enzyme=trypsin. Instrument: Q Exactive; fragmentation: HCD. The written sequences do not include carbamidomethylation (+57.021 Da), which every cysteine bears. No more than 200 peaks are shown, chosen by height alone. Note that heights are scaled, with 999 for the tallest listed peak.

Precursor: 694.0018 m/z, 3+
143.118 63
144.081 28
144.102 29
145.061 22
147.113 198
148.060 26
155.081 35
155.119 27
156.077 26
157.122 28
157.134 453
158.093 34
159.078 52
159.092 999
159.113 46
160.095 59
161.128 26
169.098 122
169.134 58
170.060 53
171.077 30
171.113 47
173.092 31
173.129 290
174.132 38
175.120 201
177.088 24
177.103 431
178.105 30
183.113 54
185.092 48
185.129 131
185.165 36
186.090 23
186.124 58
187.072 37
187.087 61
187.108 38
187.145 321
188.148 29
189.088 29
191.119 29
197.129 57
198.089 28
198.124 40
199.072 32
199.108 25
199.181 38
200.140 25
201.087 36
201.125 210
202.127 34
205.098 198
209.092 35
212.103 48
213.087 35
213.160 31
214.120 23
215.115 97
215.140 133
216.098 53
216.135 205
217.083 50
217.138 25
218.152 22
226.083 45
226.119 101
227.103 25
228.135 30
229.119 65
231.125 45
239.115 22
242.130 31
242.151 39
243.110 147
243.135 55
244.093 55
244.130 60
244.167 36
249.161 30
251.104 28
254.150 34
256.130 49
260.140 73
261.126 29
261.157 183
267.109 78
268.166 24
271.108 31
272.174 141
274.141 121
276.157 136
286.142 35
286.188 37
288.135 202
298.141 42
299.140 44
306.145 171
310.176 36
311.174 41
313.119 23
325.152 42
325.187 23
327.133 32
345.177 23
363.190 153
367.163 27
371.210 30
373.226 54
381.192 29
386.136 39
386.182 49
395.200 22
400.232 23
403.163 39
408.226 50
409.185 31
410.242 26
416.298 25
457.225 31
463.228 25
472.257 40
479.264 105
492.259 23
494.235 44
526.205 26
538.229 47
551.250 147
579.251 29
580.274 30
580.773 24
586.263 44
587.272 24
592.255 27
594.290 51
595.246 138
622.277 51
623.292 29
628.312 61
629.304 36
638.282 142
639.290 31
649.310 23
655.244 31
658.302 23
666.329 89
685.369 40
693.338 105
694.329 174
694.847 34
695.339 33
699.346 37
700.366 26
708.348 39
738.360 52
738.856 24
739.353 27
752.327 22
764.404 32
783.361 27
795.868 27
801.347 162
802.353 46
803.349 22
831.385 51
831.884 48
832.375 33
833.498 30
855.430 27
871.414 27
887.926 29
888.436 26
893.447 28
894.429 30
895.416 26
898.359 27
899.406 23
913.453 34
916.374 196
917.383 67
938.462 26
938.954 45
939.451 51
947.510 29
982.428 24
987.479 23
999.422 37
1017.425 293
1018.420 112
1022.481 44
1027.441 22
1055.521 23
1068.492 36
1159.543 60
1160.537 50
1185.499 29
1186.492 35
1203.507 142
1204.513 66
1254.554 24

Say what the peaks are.
147.113,y1
261.157,y2
408.226,y3
479.264,y4
594.290,y5
764.404,y7
893.447,y8
1022.481,y9
1159.543,y10
580.274,y10²⁺
738.360,y13²⁺
795.868,y14²⁺
831.385,y15²⁺
887.926,y16²⁺
205.098,b2
306.145,b3
244.130,y2-NH3
187.087,b2-H2O
288.135,b3-H2O
472.257,b5-H2O
177.103,a2
178.105,a2 M+1
580.773,y10²⁺ M+1
738.856,y13²⁺ M+1
739.353,y13²⁺ M+2
831.884,y15²⁺ M+1
888.436,y16²⁺ M+1
1160.537,y10 M+1

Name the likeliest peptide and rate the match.
* GFTLADMGKHEEAVDAFNK: near certain, 99%

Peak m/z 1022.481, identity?
m/z: 1022.481 | Ion: y9 | Description: the last 9 residues (EEAVDAFNK), charge 1+

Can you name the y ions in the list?
y1, y2, y3, y4, y5, y7, y8, y9, y10, y13, y14, y15 and y16.

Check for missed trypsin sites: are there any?
1, C-terminal to K9.